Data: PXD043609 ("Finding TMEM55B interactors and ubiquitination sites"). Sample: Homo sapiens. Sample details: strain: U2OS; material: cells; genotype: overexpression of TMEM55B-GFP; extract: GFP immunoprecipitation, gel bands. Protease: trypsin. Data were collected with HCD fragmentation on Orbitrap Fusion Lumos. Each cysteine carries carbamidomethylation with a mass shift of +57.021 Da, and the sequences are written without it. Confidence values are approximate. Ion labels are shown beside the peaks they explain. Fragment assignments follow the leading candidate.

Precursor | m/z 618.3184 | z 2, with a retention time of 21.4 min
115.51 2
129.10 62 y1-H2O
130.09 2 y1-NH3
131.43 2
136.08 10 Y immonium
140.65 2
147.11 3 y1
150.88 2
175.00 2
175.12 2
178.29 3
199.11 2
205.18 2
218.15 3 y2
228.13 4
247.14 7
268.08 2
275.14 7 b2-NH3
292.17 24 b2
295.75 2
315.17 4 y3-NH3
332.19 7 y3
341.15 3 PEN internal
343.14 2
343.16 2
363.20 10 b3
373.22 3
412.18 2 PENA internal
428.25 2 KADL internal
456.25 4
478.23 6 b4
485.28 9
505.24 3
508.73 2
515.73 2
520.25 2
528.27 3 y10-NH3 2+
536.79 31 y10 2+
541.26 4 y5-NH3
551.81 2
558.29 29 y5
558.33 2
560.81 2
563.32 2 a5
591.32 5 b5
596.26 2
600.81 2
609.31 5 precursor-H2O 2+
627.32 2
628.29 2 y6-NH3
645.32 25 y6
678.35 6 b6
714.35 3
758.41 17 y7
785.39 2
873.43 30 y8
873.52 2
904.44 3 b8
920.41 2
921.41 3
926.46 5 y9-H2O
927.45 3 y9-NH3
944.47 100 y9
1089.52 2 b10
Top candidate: YKADLSPENAK
Chance of being right: 99%
Modifications: none; Elemental formula: C54H86N14O19; Theoretical neutral mass: 1234.6194 Da; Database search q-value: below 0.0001; Protein: E3 ubiquitin-protein ligase RNF213 (RNF213, Q63HN8); Location: 5105-5115; Protein's organism: Homo sapiens; Neutral mass: 1234.622 Da; Residues the ladder does not order: P7-E8